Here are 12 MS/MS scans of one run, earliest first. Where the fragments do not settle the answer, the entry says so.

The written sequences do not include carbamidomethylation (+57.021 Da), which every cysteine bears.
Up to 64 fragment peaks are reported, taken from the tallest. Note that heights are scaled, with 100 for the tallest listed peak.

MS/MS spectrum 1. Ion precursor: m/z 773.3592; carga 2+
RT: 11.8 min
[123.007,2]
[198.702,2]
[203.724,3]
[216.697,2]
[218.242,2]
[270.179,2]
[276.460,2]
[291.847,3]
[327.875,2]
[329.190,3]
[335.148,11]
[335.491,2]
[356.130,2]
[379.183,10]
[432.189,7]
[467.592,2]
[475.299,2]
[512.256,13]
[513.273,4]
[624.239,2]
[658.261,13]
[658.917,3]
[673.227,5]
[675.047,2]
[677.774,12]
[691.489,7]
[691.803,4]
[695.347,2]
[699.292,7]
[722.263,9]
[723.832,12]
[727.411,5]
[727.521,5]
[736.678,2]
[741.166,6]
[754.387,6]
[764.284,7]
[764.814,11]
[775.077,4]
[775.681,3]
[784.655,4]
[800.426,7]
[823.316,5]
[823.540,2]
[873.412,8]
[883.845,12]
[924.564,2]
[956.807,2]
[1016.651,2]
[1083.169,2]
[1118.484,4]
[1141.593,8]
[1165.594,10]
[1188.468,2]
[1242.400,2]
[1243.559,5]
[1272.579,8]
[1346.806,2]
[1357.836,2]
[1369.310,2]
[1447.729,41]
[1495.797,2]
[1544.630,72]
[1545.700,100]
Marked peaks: 1545.700 prec, 722.263 b7, 727.411 y6, 513.273 y4, 691.803 b13-NH3++
Best hit: T[+79.9663]HSAGTSPTITHQK - weak, 50%

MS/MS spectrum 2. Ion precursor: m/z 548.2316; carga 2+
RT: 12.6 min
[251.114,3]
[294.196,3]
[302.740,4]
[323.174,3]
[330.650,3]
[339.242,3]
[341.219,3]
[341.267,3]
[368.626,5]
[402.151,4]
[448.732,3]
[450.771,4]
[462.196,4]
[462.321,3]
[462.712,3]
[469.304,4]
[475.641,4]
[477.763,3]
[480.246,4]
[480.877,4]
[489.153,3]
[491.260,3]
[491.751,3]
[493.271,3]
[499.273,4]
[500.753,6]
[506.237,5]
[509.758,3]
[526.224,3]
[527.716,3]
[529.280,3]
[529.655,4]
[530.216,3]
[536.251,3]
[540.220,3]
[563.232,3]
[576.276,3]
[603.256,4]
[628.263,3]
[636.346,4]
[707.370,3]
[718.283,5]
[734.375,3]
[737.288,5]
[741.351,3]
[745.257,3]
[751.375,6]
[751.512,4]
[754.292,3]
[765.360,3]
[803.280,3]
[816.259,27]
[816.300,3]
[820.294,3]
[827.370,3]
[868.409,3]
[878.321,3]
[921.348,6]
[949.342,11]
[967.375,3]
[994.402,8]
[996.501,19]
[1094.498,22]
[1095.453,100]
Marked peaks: 1095.453 prec, 949.342 b7, 994.402 y7, 921.348 a7, 751.375 y6, 480.246 y4, 636.346 y5, 745.257 b5
Best hit: TY[+79.9663]DREGFK - strong, 90%
Precursor mass error: +4.8 ppm | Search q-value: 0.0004

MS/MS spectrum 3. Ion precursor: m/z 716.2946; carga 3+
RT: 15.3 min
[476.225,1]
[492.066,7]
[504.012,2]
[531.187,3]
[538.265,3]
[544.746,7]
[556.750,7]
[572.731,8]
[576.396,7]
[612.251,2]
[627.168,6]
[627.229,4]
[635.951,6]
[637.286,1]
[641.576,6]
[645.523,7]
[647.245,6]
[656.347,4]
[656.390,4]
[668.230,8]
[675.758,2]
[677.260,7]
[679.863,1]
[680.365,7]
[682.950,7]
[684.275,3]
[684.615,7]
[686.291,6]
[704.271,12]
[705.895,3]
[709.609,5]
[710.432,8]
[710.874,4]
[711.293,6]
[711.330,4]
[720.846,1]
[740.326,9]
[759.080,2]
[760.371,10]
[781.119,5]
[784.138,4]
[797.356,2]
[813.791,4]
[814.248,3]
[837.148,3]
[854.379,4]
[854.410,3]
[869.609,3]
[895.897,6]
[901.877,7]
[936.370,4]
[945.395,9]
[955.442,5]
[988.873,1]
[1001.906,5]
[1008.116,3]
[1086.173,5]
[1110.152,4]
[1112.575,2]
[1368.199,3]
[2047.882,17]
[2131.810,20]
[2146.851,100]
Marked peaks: 760.371 y14++, 556.750 y10++, 895.897 y17-H3PO4++, 686.291 b14++, 1001.906 y18++, 627.229 b7-H3PO4, 936.370 y17-NH3++, 538.265 y4
Best hit: GSNSDS[+79.9663]PPGRPAPAAS[+79.9663]PEHR - weak, 60%; or GSNS[+79.9663]DSPPGRPAPAAS[+79.9663]PEHR - very weak, 30%
Same sequence; the site is what is uncertain.

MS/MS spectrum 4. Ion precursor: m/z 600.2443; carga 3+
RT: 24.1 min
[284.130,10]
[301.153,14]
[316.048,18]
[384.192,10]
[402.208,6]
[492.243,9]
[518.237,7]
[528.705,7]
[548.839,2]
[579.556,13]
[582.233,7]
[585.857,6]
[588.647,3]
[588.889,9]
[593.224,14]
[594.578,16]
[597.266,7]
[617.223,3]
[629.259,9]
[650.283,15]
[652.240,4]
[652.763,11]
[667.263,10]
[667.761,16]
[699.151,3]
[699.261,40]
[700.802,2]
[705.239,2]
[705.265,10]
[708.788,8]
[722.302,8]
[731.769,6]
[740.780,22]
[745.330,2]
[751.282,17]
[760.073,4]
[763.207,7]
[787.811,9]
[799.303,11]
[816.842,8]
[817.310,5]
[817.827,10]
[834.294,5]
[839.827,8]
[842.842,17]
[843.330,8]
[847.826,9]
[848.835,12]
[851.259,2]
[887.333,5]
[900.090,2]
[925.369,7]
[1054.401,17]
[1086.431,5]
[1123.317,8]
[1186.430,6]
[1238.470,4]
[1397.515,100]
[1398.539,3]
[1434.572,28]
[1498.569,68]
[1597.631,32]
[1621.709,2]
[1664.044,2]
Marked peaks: 1397.515 y10, 1498.569 y11, 699.261 y10++, 1597.631 y12, 1434.572 y11-CH4SO, 740.780 y11-H2O++, 1054.401 y7, 842.842 y13++, 593.224 y8++, 301.153 b3, 384.192 b4-H2O, 284.130 b3-NH3, 667.263 y10-CH4SO++, 518.237 y3, 745.330 b7
Best hit: NSVTPDMM[+15.9949]EEMY[+79.9663]KK - weak, 55%; or NSVTPDMMEEM[+15.9949]Y[+79.9663]KK - weak, 40%
Same sequence; the site is what is uncertain.

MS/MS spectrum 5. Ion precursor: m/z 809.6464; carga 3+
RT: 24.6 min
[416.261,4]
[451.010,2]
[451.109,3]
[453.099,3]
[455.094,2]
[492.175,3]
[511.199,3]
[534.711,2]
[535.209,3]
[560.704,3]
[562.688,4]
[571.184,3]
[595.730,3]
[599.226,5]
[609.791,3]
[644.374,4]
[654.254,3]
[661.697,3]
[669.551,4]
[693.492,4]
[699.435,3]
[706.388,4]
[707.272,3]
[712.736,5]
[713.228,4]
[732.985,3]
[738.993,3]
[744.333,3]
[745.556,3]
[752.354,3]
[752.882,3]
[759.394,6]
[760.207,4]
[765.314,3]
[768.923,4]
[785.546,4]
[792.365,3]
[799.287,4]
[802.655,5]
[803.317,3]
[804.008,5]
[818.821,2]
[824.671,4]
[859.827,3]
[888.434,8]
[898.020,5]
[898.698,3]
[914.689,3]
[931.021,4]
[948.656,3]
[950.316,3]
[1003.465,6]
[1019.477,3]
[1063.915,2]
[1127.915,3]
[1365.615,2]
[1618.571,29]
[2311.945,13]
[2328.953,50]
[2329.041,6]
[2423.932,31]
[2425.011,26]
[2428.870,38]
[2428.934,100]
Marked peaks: 888.434 y7, 1003.465 y8, 759.394 y6, 599.226 b10-H3PO4++, 712.736 b11++, 644.374 y5, 416.261 y3, 534.711 b9-H3PO4++
Best hit: RKTSS[+79.9663]DDES[+79.9663]EEDEDDLLQR - very weak, 20%; or RKTS[+79.9663]S[+79.9663]DDESEEDEDDLLQR - very weak, 15%; or RKTS[+79.9663]SDDES[+79.9663]EEDEDDLLQR - very weak, 15%; or RKT[+79.9663]SS[+79.9663]DDESEEDEDDLLQR - very weak, 15%
Same sequence; the site is what is uncertain.

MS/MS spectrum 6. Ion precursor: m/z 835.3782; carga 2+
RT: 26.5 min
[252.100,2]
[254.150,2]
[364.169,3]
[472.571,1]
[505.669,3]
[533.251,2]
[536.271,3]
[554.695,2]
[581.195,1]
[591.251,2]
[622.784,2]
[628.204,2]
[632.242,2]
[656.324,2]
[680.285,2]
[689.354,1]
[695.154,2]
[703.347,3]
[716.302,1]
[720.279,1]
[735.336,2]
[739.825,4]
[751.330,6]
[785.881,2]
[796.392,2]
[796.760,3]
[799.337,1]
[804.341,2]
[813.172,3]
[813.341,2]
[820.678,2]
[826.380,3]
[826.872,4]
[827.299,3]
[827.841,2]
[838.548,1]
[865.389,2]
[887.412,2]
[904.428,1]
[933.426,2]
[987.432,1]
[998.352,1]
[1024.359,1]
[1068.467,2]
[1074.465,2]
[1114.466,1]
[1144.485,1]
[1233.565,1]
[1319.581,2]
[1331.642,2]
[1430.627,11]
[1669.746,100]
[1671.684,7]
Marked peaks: 1669.746 prec, 1430.627 y11, 751.330 y12++, 826.872 prec-NH3++, 826.380 prec-H2O++, 364.169 y3, 865.389 y7, 887.412 b8-NH3, 904.428 b8
Best hit: APAPKPY[+79.9663]VCLECGK - strong, 90%
Precursor mass error: +0.8 ppm | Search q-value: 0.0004

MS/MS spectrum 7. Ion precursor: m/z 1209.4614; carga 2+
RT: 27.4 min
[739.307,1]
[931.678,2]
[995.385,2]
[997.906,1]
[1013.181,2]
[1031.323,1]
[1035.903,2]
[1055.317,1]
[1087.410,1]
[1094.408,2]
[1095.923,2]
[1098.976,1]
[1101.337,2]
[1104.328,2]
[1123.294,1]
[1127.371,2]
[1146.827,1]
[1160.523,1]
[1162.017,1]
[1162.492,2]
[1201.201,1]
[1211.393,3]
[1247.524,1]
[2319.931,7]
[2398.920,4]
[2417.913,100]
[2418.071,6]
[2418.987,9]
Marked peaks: 2417.913 prec, 1247.524 b11, 1087.410 b21-H3PO4++
Best hit: RDDIEDGDSMIS[+79.9663]SATS[+79.9663]DTGSAK - very weak, 5%; or RDDIEDGDSMISS[+79.9663]ATS[+79.9663]DTGSAK - very weak, 5%; or RDDIEDGDSMIS[+79.9663]SATSDTGS[+79.9663]AK - very weak, 5%; or RDDIEDGDSMISS[+79.9663]ATSDTGS[+79.9663]AK - very weak, 5%
Same sequence; the site is what is uncertain.

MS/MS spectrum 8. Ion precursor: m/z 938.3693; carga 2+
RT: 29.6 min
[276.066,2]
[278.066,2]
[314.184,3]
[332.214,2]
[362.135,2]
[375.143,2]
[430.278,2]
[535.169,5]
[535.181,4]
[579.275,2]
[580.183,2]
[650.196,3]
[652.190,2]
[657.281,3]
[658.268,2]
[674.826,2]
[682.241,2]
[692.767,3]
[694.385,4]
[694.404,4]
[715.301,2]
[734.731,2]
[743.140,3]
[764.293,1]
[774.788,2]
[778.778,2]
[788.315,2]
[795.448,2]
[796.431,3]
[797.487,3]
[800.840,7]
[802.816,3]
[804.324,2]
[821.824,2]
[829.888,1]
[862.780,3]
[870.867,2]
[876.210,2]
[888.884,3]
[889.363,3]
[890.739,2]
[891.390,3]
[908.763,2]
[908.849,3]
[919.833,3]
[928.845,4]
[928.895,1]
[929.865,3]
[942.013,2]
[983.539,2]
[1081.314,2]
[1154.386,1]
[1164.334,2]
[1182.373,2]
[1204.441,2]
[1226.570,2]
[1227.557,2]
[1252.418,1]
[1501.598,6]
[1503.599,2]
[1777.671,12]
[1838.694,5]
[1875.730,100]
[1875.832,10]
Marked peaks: 1875.730 prec, 800.840 y13++, 1501.598 y12, 535.169 b4, 694.385 y6, 650.196 b5, 929.865 prec-NH3++, 889.363 prec-H3PO4++, 314.184 y3-NH3, 795.448 y7, 1081.314 b8, 276.066 b2, 1164.334 b9-H2O, 430.278 y4
Best hit: CDVCDY[+79.9663]TSTTYVGVR - very strong, 98%
Precursor mass error: +1.3 ppm

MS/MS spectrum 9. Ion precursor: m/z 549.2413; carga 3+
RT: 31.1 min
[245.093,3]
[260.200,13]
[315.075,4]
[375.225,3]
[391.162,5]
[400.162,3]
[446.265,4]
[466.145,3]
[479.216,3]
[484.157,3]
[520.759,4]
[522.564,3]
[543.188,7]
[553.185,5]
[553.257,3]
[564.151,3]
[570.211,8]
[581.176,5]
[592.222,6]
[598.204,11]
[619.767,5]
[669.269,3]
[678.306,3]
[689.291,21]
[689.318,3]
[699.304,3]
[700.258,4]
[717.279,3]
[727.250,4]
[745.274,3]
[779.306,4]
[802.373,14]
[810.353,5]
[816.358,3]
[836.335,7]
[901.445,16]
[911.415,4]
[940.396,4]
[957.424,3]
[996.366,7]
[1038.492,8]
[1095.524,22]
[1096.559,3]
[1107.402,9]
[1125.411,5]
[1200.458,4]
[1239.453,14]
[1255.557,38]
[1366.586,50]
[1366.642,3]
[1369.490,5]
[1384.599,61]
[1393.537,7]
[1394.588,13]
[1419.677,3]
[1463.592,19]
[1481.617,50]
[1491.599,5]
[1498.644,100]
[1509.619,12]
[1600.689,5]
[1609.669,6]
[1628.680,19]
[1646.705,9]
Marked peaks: 1498.644 y12, 1384.599 y11, 1366.586 y11-H2O, 1255.557 y10, 1095.524 y9, 689.291 y5, 901.445 y7, 802.373 y6, 260.200 y2, 543.188 internal LY[+79.9663]AD, 592.222 b9-NH3++, 1369.490 b11-NH3, 391.162 b3, 619.767 y10-NH3++, 315.075 internal Y[+79.9663]A, 446.265 y4, 940.396 b8-NH3, 1200.458 b9, 245.093 b2-NH3, 745.274 b6, 375.225 y3, 479.216 b8++, 957.424 b8, 717.279 a6
Best hit: FNECGHVLY[+79.9663]ADIK - very strong, 99%
Precursor mass error: +0.8 ppm | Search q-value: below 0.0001

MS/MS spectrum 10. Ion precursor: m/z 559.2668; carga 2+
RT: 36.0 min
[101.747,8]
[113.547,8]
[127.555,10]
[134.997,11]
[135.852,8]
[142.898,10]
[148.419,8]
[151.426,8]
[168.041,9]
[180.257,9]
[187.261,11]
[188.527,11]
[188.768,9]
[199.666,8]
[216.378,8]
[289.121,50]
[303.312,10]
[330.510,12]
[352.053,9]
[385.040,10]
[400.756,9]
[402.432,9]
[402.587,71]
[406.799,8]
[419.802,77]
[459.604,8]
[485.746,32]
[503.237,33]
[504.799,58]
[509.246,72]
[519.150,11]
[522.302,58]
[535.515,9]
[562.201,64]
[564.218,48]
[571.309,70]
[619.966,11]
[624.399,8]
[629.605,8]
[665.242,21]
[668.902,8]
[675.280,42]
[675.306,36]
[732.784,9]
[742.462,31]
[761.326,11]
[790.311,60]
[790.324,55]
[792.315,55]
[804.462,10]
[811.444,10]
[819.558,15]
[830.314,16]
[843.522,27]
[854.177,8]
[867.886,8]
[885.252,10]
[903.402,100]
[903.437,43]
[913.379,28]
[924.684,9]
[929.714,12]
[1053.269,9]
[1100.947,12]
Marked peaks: 903.402 y7, 562.201 y4, 790.311 y6, 675.280 y5
Best hit: TLLDISGY[+79.9663]R - strong, 95%
Precursor mass error: -2.3 ppm

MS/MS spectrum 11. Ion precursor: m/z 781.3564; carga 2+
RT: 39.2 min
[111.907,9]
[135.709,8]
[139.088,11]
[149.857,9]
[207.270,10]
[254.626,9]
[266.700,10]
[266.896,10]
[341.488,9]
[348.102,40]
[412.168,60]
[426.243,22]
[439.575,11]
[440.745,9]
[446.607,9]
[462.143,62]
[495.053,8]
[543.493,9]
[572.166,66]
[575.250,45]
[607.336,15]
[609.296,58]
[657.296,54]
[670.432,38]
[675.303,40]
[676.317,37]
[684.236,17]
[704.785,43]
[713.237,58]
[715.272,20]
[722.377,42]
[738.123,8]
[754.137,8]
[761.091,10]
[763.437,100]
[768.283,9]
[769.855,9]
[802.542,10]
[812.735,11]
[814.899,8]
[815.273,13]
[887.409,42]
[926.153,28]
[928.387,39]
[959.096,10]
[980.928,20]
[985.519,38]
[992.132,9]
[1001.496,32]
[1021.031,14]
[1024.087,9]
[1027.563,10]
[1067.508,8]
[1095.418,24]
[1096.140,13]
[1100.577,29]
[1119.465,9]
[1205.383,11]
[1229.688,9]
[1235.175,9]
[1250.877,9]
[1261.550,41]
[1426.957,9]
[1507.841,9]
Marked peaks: 462.143 b3, 657.296 y5-H2O, 887.409 b7, 675.303 y5, 1001.496 y8, 1100.577 y9
Best hit: AFY[+79.9663]VNVLNEEQR - strong, 90%
Precursor mass error: +0.6 ppm | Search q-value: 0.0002

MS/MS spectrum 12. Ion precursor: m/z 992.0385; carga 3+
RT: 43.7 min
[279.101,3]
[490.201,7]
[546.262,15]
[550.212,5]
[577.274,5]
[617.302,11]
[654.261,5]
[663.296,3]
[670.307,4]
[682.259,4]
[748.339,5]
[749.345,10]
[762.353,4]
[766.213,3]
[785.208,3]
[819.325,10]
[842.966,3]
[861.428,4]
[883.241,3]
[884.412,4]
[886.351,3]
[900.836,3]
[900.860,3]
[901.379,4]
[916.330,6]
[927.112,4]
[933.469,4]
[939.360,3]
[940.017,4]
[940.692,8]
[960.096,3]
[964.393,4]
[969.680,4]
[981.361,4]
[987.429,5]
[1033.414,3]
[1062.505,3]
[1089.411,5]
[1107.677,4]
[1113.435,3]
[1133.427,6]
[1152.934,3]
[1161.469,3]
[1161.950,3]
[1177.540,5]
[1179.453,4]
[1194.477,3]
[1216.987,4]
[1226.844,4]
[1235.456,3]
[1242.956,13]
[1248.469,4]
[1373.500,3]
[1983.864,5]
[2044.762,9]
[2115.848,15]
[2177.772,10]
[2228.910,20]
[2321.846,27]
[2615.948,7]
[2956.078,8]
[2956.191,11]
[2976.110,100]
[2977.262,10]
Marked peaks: 2321.846 y17, 1242.956 y18++, 2177.772 y15, 2615.948 y19, 490.201 b5, 1089.411 y15++, 1152.934 y17-NH3++
Best hit: SAAEMYGSSFDLDY[+79.9663]DFQRDY[+79.9663]YDR - very weak, 20%; or SAAEMYGSSFDLDY[+79.9663]DFQRDYY[+79.9663]DR - very weak, 20%; or SAAEMYGSSFDLDYDFQRDY[+79.9663]Y[+79.9663]DR - very weak, 15%
Same sequence; the site is what is uncertain.

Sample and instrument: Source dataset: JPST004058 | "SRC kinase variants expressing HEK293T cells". The sample was obtained from Homo sapiens. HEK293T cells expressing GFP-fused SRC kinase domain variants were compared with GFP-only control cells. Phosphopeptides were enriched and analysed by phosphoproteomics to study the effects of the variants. Experimental condition: strain: HEK293T; material: cell lysate; extract: TiO2 phosphopeptide enrichment. The enzyme used for digestion was trypsin.